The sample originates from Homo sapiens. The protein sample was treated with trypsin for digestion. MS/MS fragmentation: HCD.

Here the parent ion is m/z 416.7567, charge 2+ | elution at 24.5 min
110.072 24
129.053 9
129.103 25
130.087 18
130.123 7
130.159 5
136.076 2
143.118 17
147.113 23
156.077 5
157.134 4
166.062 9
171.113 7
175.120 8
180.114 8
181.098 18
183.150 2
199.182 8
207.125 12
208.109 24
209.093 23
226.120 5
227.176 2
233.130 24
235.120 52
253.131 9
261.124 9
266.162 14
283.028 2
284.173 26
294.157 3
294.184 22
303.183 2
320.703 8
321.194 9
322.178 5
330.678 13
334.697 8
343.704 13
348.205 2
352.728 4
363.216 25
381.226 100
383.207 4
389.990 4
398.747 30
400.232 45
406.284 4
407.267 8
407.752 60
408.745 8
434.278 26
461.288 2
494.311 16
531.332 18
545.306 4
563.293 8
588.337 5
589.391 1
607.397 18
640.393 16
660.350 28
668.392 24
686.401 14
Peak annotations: 147.113 y1 +K, 284.173 y2 +H, 381.226 y3 +P, 494.311 y4 +L, 607.397 y5 +L, 352.728 y6++ +P, 226.120 b2 +QP, 686.401 b6, 343.704 b6++, 129.103 y1-H2O, 130.087 y1-NH3, 266.162 y2-H2O, 363.216 y3-H2O, 208.109 b2-H2O, 209.093 b2-NH3, 321.194 b3-H2O, 322.178 b3-NH3, 434.278 b4-H2O, 531.332 b5-H2O, 668.392 b6-H2O, 334.697 b6-H2O++, 407.752 prec-H2O++, 199.182 int(LL-CO), 207.125 int(PH-CO), 227.176 int(LL), 235.120 int(PH), 348.205 int(LPH), 461.288 int(LLPH), 110.072 immonium H
Potential peptides: {"QPLLPHK": "almost certain"}
Formula: C39H65N11O9; Precursor mass error: +2.6 ppm; Bonds covered: 6 of 6; Taxon: Homo sapiens; Neutral mass: 831.499 Da